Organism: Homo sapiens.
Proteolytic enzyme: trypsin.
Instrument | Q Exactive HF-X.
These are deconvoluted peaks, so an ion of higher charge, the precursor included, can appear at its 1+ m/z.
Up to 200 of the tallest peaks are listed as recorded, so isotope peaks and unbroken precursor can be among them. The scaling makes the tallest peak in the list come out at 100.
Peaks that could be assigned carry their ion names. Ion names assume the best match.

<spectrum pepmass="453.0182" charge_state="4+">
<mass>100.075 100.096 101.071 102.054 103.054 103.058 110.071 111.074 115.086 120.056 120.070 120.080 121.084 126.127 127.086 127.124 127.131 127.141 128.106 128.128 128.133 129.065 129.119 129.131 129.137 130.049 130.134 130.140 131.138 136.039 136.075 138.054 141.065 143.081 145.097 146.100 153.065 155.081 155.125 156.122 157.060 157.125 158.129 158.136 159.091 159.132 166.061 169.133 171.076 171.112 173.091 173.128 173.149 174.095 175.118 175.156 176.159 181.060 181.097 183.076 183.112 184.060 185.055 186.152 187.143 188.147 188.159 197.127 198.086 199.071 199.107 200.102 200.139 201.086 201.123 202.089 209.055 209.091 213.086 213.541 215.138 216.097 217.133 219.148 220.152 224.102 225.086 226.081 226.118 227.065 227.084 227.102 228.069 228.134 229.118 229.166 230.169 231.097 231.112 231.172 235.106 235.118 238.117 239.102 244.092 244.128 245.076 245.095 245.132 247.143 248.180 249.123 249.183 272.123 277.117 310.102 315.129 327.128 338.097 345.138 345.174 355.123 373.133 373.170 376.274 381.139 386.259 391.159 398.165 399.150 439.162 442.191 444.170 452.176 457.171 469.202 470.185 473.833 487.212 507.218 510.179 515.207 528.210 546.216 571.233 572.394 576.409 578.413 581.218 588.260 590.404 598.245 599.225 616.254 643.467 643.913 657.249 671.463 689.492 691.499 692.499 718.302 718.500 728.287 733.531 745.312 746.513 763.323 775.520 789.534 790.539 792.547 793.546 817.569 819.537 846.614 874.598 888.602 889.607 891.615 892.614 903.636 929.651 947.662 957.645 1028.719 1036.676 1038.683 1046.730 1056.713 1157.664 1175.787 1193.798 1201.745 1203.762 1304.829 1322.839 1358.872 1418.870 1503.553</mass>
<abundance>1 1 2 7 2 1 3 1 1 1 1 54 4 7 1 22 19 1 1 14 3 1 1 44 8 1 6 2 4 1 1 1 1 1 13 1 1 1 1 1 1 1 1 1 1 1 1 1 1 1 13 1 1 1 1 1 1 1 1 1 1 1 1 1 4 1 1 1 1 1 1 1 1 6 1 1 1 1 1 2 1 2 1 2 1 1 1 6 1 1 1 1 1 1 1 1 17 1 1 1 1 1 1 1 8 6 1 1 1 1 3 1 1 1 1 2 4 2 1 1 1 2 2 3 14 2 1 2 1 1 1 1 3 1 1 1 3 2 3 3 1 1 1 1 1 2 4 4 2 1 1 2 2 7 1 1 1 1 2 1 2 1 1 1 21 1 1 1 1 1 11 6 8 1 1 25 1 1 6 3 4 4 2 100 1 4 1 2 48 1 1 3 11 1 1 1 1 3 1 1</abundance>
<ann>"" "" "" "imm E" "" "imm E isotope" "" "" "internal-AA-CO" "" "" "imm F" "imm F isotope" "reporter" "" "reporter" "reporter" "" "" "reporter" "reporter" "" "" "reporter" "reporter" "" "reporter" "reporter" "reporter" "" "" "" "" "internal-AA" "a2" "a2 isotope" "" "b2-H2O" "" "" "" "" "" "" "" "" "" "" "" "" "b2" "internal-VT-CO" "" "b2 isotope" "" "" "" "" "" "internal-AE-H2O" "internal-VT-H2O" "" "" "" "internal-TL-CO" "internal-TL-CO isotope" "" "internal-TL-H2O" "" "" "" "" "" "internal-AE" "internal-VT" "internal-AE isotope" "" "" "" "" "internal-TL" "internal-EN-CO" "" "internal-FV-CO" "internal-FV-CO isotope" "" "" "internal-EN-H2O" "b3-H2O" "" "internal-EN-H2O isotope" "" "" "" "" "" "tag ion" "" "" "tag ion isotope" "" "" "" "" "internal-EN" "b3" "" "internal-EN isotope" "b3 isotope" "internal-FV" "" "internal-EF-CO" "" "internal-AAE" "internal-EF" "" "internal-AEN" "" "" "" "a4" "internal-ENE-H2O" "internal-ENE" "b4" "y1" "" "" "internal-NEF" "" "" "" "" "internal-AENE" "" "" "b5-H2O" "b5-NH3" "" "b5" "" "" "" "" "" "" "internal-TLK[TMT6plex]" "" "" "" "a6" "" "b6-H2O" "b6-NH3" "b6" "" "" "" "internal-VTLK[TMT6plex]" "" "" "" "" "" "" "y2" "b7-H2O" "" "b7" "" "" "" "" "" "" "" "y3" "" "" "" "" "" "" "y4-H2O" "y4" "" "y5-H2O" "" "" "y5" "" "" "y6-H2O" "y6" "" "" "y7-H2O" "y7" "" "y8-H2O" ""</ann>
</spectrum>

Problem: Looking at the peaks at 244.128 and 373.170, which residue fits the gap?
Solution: The step is 129.042; glutamate (E) has residue mass 129.043 and matches it.

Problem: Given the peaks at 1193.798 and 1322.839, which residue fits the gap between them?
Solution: Taking the difference yields 129.041, in agreement with glutamate (E), residue mass 129.043.

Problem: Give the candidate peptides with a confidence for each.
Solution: TAAENEFVTLK[TMT6plex]K[TMT6plex]
How sure: 99%

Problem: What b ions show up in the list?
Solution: b2, b3, b4, b5, b6 and b7.